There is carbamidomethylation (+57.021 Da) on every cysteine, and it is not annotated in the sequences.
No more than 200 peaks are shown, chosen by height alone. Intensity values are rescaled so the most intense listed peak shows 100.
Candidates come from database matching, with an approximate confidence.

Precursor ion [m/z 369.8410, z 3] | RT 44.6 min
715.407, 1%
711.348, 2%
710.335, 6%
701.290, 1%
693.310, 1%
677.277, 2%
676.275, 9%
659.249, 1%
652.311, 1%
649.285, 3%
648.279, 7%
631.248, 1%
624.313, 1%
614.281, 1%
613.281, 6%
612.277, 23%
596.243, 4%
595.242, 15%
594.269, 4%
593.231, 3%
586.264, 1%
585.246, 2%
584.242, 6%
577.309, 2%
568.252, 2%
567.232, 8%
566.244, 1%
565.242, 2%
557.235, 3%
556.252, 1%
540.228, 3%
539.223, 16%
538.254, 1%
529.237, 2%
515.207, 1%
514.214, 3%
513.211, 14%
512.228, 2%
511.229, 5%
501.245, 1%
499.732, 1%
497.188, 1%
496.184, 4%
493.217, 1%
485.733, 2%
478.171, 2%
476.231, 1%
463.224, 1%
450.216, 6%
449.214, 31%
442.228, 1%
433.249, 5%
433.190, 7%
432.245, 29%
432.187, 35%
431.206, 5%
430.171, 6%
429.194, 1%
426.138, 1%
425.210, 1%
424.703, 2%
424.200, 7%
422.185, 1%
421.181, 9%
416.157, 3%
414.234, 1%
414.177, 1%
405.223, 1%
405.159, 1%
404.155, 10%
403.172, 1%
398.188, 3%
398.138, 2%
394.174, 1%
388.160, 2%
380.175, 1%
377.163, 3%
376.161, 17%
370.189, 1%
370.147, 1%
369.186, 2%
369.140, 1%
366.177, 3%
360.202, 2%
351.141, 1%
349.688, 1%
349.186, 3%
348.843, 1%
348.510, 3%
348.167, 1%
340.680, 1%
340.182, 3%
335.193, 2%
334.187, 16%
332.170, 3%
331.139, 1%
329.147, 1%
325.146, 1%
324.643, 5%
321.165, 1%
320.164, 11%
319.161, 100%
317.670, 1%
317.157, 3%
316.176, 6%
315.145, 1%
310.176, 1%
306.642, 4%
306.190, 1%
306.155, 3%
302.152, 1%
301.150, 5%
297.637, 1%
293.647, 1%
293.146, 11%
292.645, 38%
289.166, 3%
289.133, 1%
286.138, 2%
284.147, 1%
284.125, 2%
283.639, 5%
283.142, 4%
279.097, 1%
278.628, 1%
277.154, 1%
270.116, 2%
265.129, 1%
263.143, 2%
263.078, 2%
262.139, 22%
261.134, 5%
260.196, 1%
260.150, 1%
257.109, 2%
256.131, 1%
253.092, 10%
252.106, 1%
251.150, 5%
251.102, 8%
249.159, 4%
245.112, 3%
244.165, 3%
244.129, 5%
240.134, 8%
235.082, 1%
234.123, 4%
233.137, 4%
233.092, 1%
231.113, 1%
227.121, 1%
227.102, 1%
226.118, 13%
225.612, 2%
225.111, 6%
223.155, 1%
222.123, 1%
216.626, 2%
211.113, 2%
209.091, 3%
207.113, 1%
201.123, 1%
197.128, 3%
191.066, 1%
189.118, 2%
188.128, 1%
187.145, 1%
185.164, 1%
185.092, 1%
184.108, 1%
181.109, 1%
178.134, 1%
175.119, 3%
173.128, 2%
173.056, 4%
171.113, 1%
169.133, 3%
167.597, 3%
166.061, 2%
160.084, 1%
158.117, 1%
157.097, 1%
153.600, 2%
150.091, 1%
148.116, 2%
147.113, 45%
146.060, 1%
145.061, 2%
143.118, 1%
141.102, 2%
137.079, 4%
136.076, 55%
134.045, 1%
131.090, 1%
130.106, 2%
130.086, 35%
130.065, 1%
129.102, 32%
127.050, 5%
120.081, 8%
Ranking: {"M[Oxidation]LHDYIGDK": "very strong"}
Monoisotopic mass: 1106.5066 Da; Explained intensity: 56%
Identified fragments:
147.113	y1
262.139	y2
319.161	y3
160.084	y3²⁺
432.245	y4
216.626	y4²⁺
710.335	y6
424.200	y7²⁺
398.188	b3
513.211	b4
257.109	b4²⁺
676.275	b5
129.102	y1-H2O
130.086	y1-NH3
244.129	y2-H2O
245.112	y2-NH3
301.150	y3-H2O
414.234	y4-H2O
693.310	y6-NH3
197.128	b2-CH4SO
334.187	b3-CH4SO
380.175	b3-H2O
449.214	b4-CH4SO
612.277	b5-CH4SO
648.279	a5
348.510	precursor-CH4SO³⁺
143.118	IG-CO internal
145.061	GD-CO internal
171.113	IG internal
173.056	GD internal
223.155	LH-CO internal
249.159	YI-CO internal
251.102	DY-CO internal
251.150	LH internal
253.092	HD internal
277.154	YI internal
279.097	DY internal
286.138	IGD internal
366.177	LHD internal
416.157	HDY internal
529.237	LHDY internal
136.076	Y immonium
130.106	y1-H2O 13C
131.090	y1-NH3 13C
137.079	Y immonium 13C
148.116	y1 13C
252.106	DY-CO internal 13C
263.143	y2 13C
302.152	y3-H2O 13C
320.164	y3 13C
321.165	y3 13C2
335.193	b3-CH4SO 13C
348.843	precursor-CH4SO³⁺ 13C
424.703	y7²⁺ 13C
433.249	y4 13C
450.216	b4-CH4SO 13C
514.214	b4 13C
613.281	b5-CH4SO 13C
614.281	b5-CH4SO 13C2
649.285	a5 13C
677.277	b5 13C

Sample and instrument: Sample organism: Homo sapiens. The sample: run type: fraction series; strain: HEK293; material: cells; dose: 250 µg peptide; fraction: 04. The protease used was trypsin. Acquired with HCD fragmentation.